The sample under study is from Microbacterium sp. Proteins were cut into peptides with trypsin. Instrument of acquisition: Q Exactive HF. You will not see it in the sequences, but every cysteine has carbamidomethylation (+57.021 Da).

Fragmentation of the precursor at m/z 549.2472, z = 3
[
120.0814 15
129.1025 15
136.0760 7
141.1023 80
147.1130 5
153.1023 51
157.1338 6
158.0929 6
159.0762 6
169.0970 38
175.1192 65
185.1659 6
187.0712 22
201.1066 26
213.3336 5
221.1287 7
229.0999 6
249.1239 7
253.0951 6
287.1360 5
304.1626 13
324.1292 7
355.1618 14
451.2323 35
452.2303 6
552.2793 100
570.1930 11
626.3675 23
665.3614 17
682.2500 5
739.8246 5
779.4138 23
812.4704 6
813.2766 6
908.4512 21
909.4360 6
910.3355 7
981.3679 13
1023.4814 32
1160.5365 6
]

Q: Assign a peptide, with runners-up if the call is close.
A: APMGEHDENITFER, 99%

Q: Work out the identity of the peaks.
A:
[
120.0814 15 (imm. F)
129.1025 15 (?)
136.0760 7 (?)
141.1023 80 (a2+)
147.1130 5 (?)
153.1023 51 (?)
157.1338 6 (?)
158.0929 6 (y1-NH3+)
159.0762 6 (int(GE-CO))
169.0970 38 (b2+)
175.1192 65 (y1+)
185.1659 6 (?)
187.0712 22 (int(GE))
201.1066 26 (int(PM-CO))
213.3336 5 (?)
221.1287 7 (int(TF-CO))
229.0999 6 (int(PM))
249.1239 7 (int(TF))
253.0951 6 (int(HD))
287.1360 5 (y2-NH3+)
304.1626 13 (y2+)
324.1292 7 (int(GEH))
355.1618 14 (?)
451.2323 35 (y3+)
452.2303 6 (?)
552.2793 100 (y4+)
570.1930 11 (?)
626.3675 23 (?)
665.3614 17 (y5+)
682.2500 5 (?)
739.8246 5 (?)
779.4138 23 (y6+)
812.4704 6 (?)
813.2766 6 (?)
908.4512 21 (y7+)
909.4360 6 (?)
910.3355 7 (?)
981.3679 13 (b9+)
1023.4814 32 (y8+)
1160.5365 6 (y9+)
]

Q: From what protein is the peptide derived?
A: Phosphoribosylaminoimidazole-succinocarboxamide synthase (purC, A0A4Y3QJ15, Microbacterium testaceum), residues 181 to 194; it is shared, with other genes numbering 2.

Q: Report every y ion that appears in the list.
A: y1, y2, y3, y4, y5, y6, y7, y8 and y9.